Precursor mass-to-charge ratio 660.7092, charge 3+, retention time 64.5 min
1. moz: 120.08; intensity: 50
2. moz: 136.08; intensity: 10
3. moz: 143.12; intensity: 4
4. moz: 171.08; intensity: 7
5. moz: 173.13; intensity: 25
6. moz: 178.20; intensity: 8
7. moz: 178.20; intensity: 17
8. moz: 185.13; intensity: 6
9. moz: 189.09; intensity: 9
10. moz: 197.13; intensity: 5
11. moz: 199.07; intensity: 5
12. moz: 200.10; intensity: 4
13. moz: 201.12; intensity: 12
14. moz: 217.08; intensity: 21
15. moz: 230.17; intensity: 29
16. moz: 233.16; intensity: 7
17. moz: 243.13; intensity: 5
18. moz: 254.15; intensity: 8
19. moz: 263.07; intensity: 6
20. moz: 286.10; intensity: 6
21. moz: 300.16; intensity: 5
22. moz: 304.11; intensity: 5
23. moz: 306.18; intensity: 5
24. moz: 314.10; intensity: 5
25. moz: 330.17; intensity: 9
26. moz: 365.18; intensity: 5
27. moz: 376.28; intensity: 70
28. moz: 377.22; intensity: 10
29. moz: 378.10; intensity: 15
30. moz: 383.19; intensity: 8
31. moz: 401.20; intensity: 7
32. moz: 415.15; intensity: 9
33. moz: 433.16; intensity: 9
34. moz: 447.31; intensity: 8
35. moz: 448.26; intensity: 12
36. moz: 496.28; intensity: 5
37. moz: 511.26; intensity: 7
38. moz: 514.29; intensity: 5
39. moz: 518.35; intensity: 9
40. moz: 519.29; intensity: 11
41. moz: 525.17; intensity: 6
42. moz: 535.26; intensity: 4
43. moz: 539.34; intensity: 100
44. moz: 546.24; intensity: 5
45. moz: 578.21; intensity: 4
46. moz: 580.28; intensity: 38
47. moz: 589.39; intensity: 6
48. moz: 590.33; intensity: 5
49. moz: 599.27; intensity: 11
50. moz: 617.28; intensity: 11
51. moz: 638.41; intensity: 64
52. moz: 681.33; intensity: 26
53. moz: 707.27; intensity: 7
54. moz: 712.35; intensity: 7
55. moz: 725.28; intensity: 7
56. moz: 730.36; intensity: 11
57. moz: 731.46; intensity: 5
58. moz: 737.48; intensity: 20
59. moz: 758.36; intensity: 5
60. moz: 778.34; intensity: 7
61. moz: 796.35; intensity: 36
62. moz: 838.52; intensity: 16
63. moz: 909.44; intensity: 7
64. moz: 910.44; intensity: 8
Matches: {"TDSEIALLEGLTVVYK(tmt)": 0.99}
PTMs: a TMT 6/10/11-plex tag on K16
Calculated mass: 1979.1030 Da
Bonds covered: 11 of 15
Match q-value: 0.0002
Source protein: Coatomer subunit zeta-1 (Copz1, P61924)
Protein positions: 55-70
Protein's organism: Mus musculus
Order taken from the database: T1-D2, L8-L11
Peak assignments: y2 at 539.34 | y1 at 376.28 | y3 at 638.41 | whole tag at 230.17 | internal-TV-CO at 173.13 | b2 at 217.08 | y4 at 737.48 | y5 at 838.52 | internal-TV at 201.12 | b6 at 617.28 | b7 at 730.36 | b6-H2O at 599.27 | imm Y at 136.08 | b4-H2O at 415.15 | internal-SEI at 330.17 | b4 at 433.16 | a2 at 189.09 | b7-H2O at 712.35 | internal-SEIA at 401.20 | b3-H2O at 286.10 | internal-IA at 185.13 | internal-EI at 243.13 | internal-LEG at 300.16 | b2-H2O at 199.07 | b5 at 546.24 | b3 at 304.11

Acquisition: Species sampled: Mus musculus. The sample: run type: fraction series; material: liver; genotype: Hlcs floxed; time: 24 h fasted; tmt mix: eGFP-injected control and iCre-injected Hlcs liver knockout; fraction: 1. Cleavage enzyme: trypsin. These are HCD spectra acquired on Orbitrap Fusion Lumos.